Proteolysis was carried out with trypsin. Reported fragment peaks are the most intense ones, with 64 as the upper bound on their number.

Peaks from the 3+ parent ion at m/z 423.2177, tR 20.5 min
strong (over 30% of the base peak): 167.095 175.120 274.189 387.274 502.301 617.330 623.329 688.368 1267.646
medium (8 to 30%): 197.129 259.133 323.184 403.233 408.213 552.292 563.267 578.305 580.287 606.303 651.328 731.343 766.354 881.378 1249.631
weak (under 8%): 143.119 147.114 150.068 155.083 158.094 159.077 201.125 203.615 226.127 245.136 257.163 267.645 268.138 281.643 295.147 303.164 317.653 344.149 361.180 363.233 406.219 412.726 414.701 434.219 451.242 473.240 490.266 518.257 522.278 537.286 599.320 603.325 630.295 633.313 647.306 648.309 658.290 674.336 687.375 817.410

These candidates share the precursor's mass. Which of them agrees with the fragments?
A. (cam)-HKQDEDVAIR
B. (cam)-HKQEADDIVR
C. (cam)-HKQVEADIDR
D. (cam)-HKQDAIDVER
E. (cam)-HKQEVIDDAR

Select B ((cam)-HKQEADDIVR). In terms of matched b and y ions, the counts are 7 for A, 16 for B, 10 for C, 9 for D and 11 for E.

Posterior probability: 0.85
Close rivals: H(cam)KQEADDIVR [0.05]
Assigned peaks under the best match: 617.330 (y5); 1267.646 (precursor); 502.301 (y4); 387.274 (y3); 274.189 (y2); 175.120 (y1); 167.095 (a1); 623.329 (a5); 688.368 (y6); 881.378 (b7); 651.328 (b5); 580.287 (b4); 552.292 (a4); 766.354 (b6); 323.184 (b2); 563.267 (b4-NH3); 451.242 (b3); 257.163 (y2-NH3); 817.410 (y7); 434.219 (b3-NH3); 599.320 (y5-H2O); 473.240 (y8²⁺); 226.127 (b3²⁺); 281.643 (b4-H2O²⁺); 317.653 (b5-NH3²⁺); 344.149 (internal DDI); 633.313 (b5-H2O); 158.094 (y1-NH3); 537.286 (y9²⁺)